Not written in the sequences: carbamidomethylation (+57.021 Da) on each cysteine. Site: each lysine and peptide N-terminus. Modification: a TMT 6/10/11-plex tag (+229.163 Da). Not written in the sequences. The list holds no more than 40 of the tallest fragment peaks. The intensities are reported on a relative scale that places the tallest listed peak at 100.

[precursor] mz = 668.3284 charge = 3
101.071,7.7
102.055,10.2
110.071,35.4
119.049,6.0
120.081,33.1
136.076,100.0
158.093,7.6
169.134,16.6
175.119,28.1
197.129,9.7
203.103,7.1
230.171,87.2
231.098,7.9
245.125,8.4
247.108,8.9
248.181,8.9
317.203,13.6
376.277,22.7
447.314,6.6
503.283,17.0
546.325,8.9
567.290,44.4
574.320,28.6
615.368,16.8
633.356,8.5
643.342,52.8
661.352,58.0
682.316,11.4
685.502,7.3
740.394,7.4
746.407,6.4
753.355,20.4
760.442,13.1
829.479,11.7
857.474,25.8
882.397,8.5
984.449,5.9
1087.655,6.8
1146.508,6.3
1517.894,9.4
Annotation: y1 +R = 175.119 | y5 = 567.290 | y6 +D = 682.316 | y7 +A = 753.355 | y8 +E = 882.397 | y10 +YT = 1146.508 | b1 +S = 317.203 | b2 +W = 503.283 | b3 +A = 574.320 | b4 +S = 661.352 | b6 +PV = 857.474 | y1-17 = 158.093 | y2-17 = 245.125 | b4-18 = 643.342 | b5-18 = 740.394 | a3 = 546.325 | a4 = 633.356 | a6 = 829.479 | internal-PV-28 = 169.134 | internal-PV = 197.129 | internal-TE-28 = 203.103 | internal-TE = 231.098 | E immonium = 102.055 | F immonium = 120.081 | Y immonium = 136.076 | cleaved tag = 230.171
Leading candidate: SWASPVYTEADGTFSR
ID confidence: very high
Precursor mass error: -0.1 ppm | Intensity explained: 80% | Bond coverage: 10 of 15 | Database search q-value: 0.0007 | Protein: Isoform 3 of LIM domain only protein 7 (LMO7, Q8WWI1-3) | Position in protein: 342-357 | Protein's organism: Homo sapiens | Neutral mass: 2001.963 Da

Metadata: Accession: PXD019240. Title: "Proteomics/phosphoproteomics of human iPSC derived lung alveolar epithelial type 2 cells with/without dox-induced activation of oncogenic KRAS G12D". The sample is from Homo sapiens. Conditions of this sample: strain: iPSC line with NKX2-1 GFP and SFTPC tdTomato reporters; material: iPSC-derived alveolar epithelial type 2 cells; genotype: doxycycline-inducible KRAS G12D in AAVS1; extract: whole proteome; tmt mix: doxycycline vs vehicle. Protease: trypsin. Instrument for these spectra: Q Exactive HF-X. The software merged each recognised isotope cluster into one peak at charge 1.